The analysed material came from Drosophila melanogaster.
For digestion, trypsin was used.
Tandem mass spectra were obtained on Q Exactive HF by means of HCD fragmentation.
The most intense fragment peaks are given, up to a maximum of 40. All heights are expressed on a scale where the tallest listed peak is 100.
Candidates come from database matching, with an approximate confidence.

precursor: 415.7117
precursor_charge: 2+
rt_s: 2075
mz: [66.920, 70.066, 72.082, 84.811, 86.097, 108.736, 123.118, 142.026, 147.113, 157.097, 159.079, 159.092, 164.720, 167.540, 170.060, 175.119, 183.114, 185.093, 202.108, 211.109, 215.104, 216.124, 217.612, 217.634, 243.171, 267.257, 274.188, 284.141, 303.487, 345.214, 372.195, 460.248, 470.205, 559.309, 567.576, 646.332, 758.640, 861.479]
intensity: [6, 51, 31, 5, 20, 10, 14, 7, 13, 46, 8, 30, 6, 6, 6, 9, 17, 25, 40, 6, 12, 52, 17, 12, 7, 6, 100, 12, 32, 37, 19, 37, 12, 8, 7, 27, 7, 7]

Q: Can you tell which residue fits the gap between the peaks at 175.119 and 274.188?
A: gap=99.069; residue=valine (V); residue mass=99.068

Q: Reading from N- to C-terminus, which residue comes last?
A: Arginine, written R.

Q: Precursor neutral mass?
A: The m/z less the proton mass (1.00728), all multiplied by 2, is 829.409 Da.

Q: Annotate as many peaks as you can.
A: 70.066 (immonium P); 72.082 (immonium V); 157.097 (a2); 159.092 (immonium W); 175.119 (y1); 185.093 (b2); 215.104 (int. DV); 274.188 (y2); 284.141 (int. PW); 372.195 (y6++); 460.248 (y4); 470.205 (int. PWAD); 646.332 (y5)

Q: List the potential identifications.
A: SPWADVR 95%